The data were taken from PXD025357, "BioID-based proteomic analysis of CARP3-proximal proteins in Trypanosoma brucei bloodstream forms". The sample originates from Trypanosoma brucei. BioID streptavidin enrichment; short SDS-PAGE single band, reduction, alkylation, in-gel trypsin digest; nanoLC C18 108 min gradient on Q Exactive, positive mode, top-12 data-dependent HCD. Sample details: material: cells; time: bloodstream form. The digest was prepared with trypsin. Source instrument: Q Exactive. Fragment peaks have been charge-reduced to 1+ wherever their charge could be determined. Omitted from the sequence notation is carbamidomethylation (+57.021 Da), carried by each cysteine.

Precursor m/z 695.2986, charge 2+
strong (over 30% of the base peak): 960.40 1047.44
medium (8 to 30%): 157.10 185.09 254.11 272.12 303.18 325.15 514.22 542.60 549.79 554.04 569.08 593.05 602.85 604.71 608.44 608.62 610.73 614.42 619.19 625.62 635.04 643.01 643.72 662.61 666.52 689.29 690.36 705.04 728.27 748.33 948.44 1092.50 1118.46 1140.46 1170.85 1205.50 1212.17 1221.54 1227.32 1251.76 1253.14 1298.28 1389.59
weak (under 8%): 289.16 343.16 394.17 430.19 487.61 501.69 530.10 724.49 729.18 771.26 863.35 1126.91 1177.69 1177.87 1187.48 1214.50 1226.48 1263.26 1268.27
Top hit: SPSASPDNESDGAR
Assignment confidence: near certain
Molecular formula: C53H84N18O26
Theoretical neutral mass: 1388.5804 Da
Intensity explained: 37%
Bonds covered: 7 of 13
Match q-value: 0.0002
Source protein: T. brucei spp.-specific protein (Tb10.70.6130, Q38C65)
Protein's organism: Trypanosoma brucei
Observed mass: 1388.583 Da
Assignments: a2+ (157.10) | b2+ (185.09) | b3-H2O+ (254.11) | b3+ (272.12) | y3+ (303.18) | b4-H2O+ (325.15) | b4+ (343.16) | b5+ (430.19) | y7+ (748.33) | y8+ (863.35) | y9+ (960.40) | y10+ (1047.44) | y11+ (1118.46) | y12-H2O+ (1187.48) | y12+ (1205.50) | prec+ (1389.59)